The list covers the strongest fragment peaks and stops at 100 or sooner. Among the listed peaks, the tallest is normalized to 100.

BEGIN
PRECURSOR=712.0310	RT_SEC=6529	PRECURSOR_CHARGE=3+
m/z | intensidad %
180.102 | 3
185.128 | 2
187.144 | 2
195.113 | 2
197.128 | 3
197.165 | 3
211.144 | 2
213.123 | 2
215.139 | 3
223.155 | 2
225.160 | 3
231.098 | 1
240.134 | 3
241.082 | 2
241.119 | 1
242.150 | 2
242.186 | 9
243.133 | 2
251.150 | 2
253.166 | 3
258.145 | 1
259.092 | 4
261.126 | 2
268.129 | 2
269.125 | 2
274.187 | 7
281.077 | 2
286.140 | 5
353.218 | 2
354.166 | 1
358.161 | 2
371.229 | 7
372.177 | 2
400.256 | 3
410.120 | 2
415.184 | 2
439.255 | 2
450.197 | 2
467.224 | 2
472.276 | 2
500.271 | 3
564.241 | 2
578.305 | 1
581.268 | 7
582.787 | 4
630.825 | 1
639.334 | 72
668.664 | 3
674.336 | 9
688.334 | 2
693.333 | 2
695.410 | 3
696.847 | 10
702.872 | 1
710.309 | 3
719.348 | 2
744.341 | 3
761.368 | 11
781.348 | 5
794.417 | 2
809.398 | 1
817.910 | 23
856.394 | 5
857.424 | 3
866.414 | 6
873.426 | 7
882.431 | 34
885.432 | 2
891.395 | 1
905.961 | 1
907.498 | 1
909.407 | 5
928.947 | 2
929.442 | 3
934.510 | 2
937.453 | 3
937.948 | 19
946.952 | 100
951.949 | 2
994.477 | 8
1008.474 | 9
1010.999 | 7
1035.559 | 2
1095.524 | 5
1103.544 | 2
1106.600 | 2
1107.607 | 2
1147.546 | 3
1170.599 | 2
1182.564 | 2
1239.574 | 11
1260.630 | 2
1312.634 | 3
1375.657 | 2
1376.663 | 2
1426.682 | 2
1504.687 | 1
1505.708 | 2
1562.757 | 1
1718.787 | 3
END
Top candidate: LKEELEDLRVQAENYER
Match probability: 99%
Alternative assignments: nothing close
Molecular formula: C91H148N26O33; Calculated monoisotopic mass: 2133.0702 Da; Precursor mass error: +0.4 ppm; Explained intensity: 73%; Protein match: Probable chaperone protein ClpB 1 (clpB1, Q8KG79); Residues: 44-60
Fragment assignments: 215.139 [int EL-CO], 225.160 [b2-NH3], 231.098 [int EE-CO], 240.134 [int KE-H2O], 241.082 [int EE-H2O], 242.186 [b2], 243.133 [int EL], 258.145 [int KE], 259.092 [int EE], 353.218 [b3-H2O], 354.166 [int EEL-H2O], 358.161 [int LED], 371.229 [b3], 372.177 [int EEL], 450.197 [y3-NH3], 467.224 [y3], 472.276 [a4], 500.271 [b4], 564.241 [y4-NH3], 581.268 [y4], 582.787 [y9(2+)], 630.825 [y10-NH3(2+)], 639.334 [y10(2+)], 674.336 [y16(3+)], 688.334 [y11-NH3(2+)], 696.847 [y11(2+)], 710.309 [y5], 761.368 [y12(2+)], 781.348 [y6], 809.398 [y13-NH3(2+)], 817.910 [y13(2+)], 857.424 [b7], 873.426 [y14-H2O(2+)], 882.431 [y14(2+)], 891.395 [y7-H2O], 909.407 [y7], 937.948 [y15-H2O(2+)], 946.952 [y15(2+)], 1008.474 [y8], 1010.999 [y16(2+)], 1147.546 [y9-NH3], 1260.630 [y10-NH3], 1375.657 [y11-NH3], 1376.663 [y11-NH3 13C]
Apparently also in the isolation window: IGVVHGSGIGGM[+15.9949]TVYDQQFR (3+, m/z 713.02): 578.305 [y4], 693.333 [y5], 856.394 [y6], 934.510 [b11]

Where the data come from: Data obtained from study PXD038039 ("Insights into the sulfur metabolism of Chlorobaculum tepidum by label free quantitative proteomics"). Origin (species): Chlorobaculum tepidum TLS. Experimental condition: material: whole cell lysate; time: 20 hours post incubation. The peptides come from proteins digested with trypsin. Ion dissociation was performed by HCD.